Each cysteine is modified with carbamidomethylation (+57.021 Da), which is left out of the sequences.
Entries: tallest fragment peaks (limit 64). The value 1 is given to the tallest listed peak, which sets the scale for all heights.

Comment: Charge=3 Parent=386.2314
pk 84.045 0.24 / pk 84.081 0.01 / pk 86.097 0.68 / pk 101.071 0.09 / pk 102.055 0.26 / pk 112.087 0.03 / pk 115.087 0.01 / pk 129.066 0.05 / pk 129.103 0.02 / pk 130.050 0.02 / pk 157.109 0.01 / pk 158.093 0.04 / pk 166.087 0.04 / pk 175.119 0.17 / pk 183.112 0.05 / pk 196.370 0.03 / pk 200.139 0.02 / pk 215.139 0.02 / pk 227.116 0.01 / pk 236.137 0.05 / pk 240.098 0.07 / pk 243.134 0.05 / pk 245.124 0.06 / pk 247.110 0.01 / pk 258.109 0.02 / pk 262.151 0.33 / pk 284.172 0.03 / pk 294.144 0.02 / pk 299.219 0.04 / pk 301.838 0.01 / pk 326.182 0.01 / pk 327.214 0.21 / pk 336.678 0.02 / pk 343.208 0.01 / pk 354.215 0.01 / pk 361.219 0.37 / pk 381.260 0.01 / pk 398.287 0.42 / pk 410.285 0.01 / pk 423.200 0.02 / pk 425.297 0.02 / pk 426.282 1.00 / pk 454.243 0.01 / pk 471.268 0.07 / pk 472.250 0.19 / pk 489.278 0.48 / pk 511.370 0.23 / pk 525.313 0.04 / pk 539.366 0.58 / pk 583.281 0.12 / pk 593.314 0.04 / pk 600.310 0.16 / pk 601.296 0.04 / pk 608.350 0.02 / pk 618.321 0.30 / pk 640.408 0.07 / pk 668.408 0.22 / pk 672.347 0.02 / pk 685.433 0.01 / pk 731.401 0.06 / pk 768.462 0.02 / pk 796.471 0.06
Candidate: RVAVLEQVSR [99%]
Modifications: none | Formula: C49H89N17O15 | Share of listed intensity explained: 89% | Cleavages seen: 7 of 9 | Protein: Sulfite reductase [NADPH] subunit beta (SMACR_07163, A0A8S8ZTY8) | Taxon: Sordaria macrospora | Observed mass: 1155.672 Da | Order taken from the database: R1-A3
Peak identities: 84.045: immonium E-H2O; 86.097: immonium L/I; 101.071: immonium Q; 102.055: immonium E; 112.087: immonium R-NH3; 157.109: y1-H2O; 158.093: y1-NH3; 175.119: y1; 215.139: int LE-CO; 236.137: y4-H2O 2+; 240.098: int EQ-H2O; 243.134: int LE; 245.124: y2-NH3; 258.109: int EQ; 262.151: y2; 299.219: a3; 327.214: b3; 343.208: y3-H2O; 361.219: y3; 398.287: a4; 426.282: b4; 471.268: y4-H2O; 472.250: y4-NH3; 489.278: y4; 511.370: a5; 539.366: b5; 600.310: y5-H2O; 601.296: y5-NH3; 618.321: y5; 668.408: b6; 731.401: y6; 796.471: b7

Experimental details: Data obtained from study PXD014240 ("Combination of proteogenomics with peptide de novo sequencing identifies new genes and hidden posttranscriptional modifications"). The sample originates from Sordaria macrospora. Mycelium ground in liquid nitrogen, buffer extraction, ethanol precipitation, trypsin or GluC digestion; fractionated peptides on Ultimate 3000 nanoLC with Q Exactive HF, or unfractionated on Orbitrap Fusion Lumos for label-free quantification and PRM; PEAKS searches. The sample was digested using trypsin.